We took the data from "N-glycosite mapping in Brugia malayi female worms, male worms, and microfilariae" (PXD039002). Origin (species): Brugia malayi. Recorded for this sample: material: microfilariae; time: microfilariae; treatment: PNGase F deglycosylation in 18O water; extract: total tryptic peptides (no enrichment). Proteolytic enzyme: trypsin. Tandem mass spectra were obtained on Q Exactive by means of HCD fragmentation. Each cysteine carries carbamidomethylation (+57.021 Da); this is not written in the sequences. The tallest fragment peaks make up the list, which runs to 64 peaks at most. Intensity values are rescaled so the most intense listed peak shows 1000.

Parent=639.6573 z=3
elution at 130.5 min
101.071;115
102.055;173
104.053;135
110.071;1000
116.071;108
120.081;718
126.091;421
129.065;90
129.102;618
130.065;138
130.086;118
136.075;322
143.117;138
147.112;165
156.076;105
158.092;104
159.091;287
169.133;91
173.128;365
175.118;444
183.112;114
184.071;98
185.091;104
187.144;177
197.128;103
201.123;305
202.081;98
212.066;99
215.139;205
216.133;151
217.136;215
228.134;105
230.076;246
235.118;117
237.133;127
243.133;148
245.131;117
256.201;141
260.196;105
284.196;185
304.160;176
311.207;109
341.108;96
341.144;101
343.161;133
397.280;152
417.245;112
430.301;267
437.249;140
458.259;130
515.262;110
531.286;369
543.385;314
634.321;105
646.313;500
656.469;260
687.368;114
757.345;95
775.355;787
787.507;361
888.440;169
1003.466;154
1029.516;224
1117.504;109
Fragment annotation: y1 = 175.118 | y2 = 304.160 | y3 = 417.245 | y4 = 531.286 | y5 = 646.313 | y6 = 775.355 | y7 = 888.440 | y8 = 1003.466 | y9 = 1117.504 | b2 = 216.133 | b4 = 458.259 | b6 = 687.368 | b9 = 1029.516 | b9 2+ = 515.262 | y1-NH3 = 158.092 | y6-H2O = 757.345 | b3-H2O = 311.207 | internal LND = 343.161 | immonium Q = 101.071 | immonium E = 102.055
Top hit: SKLEQTLNDLEDNLER (0.99)
Modified residues: none
Calculated monoisotopic mass: 1915.9487 Da
Intensity explained: 31%
Stretches of unproven order: S1-K2, L3-E4, Q5-T6